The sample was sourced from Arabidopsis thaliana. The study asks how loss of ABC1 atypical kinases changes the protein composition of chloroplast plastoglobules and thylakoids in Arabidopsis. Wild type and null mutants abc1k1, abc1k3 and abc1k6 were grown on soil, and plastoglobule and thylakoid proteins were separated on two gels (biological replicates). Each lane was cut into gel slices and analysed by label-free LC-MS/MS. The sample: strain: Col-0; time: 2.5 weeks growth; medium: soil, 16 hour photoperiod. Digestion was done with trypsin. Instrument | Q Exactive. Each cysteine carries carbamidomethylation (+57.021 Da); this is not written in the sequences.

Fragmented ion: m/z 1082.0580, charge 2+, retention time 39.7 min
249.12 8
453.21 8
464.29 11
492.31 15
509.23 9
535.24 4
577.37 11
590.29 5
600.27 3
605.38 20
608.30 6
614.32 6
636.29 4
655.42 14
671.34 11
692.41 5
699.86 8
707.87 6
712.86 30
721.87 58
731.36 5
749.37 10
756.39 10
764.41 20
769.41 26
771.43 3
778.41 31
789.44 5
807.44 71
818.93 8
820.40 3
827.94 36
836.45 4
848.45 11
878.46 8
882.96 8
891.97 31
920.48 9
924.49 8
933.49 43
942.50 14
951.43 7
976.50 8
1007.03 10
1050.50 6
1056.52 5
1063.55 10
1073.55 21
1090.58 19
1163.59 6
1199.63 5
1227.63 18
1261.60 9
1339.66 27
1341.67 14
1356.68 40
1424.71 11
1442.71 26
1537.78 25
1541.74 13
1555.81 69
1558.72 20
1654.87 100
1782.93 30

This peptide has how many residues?
A total of 18 residues.

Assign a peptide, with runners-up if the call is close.
LLQHLSDPWHNTIVQTFN (99%)

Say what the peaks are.
249.12: internal TF; 453.21: internal HLSD; 509.23: y4+; 535.24: internal PWHN; 590.29: y5-H2O+; 605.38: b5+; 608.30: y5+; 614.32: b10++; 636.29: internal PWHNT; 671.34: b11++; 692.41: b6+; 712.86: b12-H2O++; 721.87: b12++; 749.37: internal PWHNTI; 769.41: b13-H2O++; 778.41: b13++; 789.44: b7-H2O+; 807.44: b7+; 818.93: b14-H2O++; 827.94: b14++; 882.96: b15-H2O++; 891.97: b15++; 933.49: b16-H2O++; 942.50: b16++; 1007.03: b17-H2O++; 1056.52: y9-NH3+; 1073.55: y9+; 1090.58: b9+; 1199.63: a10+; 1227.63: b10+; 1339.66: y11-NH3+; 1341.67: b11+; 1356.68: y11+; 1424.71: b12-H2O+; 1442.71: b12+; 1537.78: b13-H2O+; 1555.81: b13+; 1558.72: y13+; 1654.87: b14+; 1782.93: b15+

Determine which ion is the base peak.
m/z 1654.87 is labelled b14+, which refers to the first 14 residues (LLQHLSDPWHNTIV), charge 1+.

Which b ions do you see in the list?
b5, b6, b7, b9, b10, b11, b12, b13, b14, b15 and b16.

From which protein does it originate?
Chlorophyll a-b binding protein 4, chloroplastic (LHCA4, P27521), residues 234 to 251 (shared; other genes: 1).